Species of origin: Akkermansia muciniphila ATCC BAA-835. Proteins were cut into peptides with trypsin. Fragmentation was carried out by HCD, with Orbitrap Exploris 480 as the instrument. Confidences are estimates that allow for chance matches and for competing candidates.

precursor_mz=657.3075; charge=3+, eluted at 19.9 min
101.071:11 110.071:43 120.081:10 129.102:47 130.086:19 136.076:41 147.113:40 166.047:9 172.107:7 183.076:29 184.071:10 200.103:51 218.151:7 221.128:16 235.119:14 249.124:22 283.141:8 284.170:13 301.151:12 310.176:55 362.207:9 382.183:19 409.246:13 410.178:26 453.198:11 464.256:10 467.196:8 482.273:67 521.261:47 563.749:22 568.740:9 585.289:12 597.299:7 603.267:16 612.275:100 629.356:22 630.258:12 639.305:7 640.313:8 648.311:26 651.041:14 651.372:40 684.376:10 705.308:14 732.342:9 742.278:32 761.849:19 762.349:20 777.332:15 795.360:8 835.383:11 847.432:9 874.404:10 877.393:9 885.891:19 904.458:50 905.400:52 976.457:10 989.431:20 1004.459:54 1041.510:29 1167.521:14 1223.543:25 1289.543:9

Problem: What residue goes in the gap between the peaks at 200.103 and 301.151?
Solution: The residue mass of threonine (T) is 101.048, which matches the gap of 101.048.

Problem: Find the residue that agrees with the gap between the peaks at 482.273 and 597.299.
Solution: The distance between the peaks is 115.026, which fits the residue mass of aspartate (D), 115.027.

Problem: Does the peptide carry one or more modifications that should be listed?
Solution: No, none to report.

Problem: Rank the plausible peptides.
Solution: AQTFLADPHDNYDPTHK (0.99)

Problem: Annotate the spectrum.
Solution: {"147.113": "y1", "284.170": "y2", "482.273": "y4", "597.299": "y5", "874.404": "y7", "989.431": "y8", "563.749": "y9²⁺", "1223.543": "y10", "612.275": "y10²⁺", "705.308": "y12²⁺", "761.849": "y13²⁺", "835.383": "y14²⁺", "200.103": "b2", "301.151": "b3", "129.102": "y1-H2O", "130.086": "y1-NH3", "464.256": "y4-H2O", "603.267": "y10-H2O²⁺", "877.393": "y15-NH3²⁺", "183.076": "b2-NH3", "283.141": "b3-H2O", "172.107": "a2", "221.128": "int. TF-CO", "235.119": "int. PH", "249.124": "int. TF", "362.207": "int. TFL", "742.278": "int. PHDNYD", "101.071": "imm(Q)", "110.071": "imm(H)", "120.081": "imm(F)", "136.076": "imm(Y)", "762.349": "y13²⁺+i"}
Apparently also in the isolation window: GSGAHGYFQVYK [z=2] - y2 310.176, y3 409.246, b5 410.178, b6 467.196, y5 684.376, b8 777.332, y6 847.432, y7 904.458, b10 1004.459, y8 1041.510, b11 1167.521